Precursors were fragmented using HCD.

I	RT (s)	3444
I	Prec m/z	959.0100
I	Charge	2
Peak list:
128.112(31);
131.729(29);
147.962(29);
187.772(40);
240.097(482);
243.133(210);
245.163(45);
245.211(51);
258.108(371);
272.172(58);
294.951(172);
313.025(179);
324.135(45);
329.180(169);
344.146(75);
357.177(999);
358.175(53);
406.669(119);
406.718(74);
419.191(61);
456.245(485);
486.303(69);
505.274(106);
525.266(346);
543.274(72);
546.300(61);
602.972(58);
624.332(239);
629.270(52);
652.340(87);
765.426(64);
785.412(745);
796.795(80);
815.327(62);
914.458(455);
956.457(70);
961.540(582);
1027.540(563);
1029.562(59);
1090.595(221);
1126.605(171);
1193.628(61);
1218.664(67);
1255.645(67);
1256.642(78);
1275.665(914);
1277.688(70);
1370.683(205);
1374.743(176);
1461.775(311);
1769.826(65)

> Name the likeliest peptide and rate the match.
1. (+42.01)-SQVVSVGQEPVLFSGSVR, confident

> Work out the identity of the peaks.
y5+ at 505.274, y6+ +F at 652.340, y7+ +L at 765.426, y9+ +PV at 961.540, y10+ +E at 1090.595, y11+ +Q at 1218.664, y12+ +G at 1275.665, y13+ +V at 1374.743, y14+ +S at 1461.775, b2+ +(+42.01)-SQ at 258.108, b3+ +V at 357.177, b4+ +V at 456.245, b5+ +S at 543.274, b9+ at 956.457, b2-H2O+ at 240.097, b5-H2O+ at 525.266, b6-H2O+ at 624.332, a3+ at 329.180

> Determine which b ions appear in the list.
b2, b3, b4, b5 and b9.

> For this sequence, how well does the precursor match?
The calculated m/z is 959.0074, so the error is +2.7 ppm.

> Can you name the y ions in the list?
y5, y6, y7, y9, y10, y11, y12, y13 and y14.

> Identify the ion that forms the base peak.
You are looking at b3+ at m/z 357.177, which corresponds to the first 3 residues (SQV), charge 1+.